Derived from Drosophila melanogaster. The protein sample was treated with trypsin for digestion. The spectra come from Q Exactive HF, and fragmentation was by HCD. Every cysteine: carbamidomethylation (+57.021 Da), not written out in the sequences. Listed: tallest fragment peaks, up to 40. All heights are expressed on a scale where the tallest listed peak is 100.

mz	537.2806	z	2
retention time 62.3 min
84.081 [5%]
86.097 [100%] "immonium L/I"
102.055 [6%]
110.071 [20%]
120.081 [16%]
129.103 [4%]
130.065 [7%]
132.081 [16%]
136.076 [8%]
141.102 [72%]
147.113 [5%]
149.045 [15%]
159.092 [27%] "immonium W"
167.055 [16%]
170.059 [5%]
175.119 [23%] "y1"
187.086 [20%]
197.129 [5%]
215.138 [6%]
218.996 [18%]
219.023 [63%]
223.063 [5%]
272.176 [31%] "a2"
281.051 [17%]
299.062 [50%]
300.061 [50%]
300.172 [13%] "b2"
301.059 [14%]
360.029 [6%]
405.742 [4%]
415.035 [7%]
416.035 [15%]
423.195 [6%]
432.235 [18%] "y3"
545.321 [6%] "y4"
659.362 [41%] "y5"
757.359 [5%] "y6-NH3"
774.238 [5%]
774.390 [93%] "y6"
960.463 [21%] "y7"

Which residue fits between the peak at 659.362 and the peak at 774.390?
The observed gap, 115.028, agrees with the residue mass of aspartate (D), 115.027.

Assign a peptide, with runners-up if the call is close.
LWDNLAWR (very high)

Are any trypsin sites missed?
Zero missed sites.

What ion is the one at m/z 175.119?
Peak at m/z 175.119, assigned y1: the last residue (R), charge 1+.

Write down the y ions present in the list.
y1, y3, y4, y5, y6 and y7.